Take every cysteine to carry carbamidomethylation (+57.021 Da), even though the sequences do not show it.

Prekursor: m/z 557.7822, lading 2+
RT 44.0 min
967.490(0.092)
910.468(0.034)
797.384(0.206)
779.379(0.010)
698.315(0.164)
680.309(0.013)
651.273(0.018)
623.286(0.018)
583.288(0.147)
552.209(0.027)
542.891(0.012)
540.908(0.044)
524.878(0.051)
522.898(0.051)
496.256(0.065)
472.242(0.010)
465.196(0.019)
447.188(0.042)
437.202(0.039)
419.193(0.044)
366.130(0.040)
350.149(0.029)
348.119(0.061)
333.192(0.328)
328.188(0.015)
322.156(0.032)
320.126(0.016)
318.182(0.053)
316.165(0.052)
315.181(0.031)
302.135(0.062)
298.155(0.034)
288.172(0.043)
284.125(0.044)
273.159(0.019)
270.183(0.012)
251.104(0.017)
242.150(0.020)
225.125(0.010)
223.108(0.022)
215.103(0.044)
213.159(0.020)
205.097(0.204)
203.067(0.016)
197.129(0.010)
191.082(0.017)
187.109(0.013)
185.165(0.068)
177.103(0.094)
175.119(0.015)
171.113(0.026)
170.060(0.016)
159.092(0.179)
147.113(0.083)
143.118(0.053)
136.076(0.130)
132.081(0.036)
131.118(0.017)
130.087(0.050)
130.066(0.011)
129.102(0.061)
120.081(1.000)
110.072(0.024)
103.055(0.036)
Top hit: FGIVDSYWK
ID confidence: firm
Modifications: none | Calculated mass: 1113.5495 Da | Share of listed intensity explained: 85% | Residues the ladder does not order: none
Assigned peaks:
imm F: 120.081
y1-H2O: 129.102
y1-NH3: 130.087
imm Y: 136.076
internal GI-CO: 143.118
y1: 147.113
imm W: 159.092
internal GI: 171.113
a2: 177.103
internal IV-CO: 185.165
internal VD-CO: 187.109
internal DS: 203.067
b2: 205.097
internal IV: 213.159
internal VD: 215.103
internal SY-CO: 223.108
internal SY: 251.104
internal GIV: 270.183
internal VDS-H2O: 284.125
internal VDS: 302.135
y2-H2O: 315.181
y2-NH3: 316.165
b3: 318.182
internal YW-CO: 322.156
internal IVD: 328.188
y2: 333.192
internal DSY-H2O: 348.119
internal YW: 350.149
internal DSY: 366.130
internal VDSY: 465.196
y3: 496.256
internal DSYW: 552.209
y4: 583.288
y5-H2O: 680.309
y5: 698.315
y6-H2O: 779.379
y6: 797.384
y7: 910.468
y8: 967.490

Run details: Sample: Homo sapiens. enzyme=trypsin. The spectra were recorded with HCD fragmentation.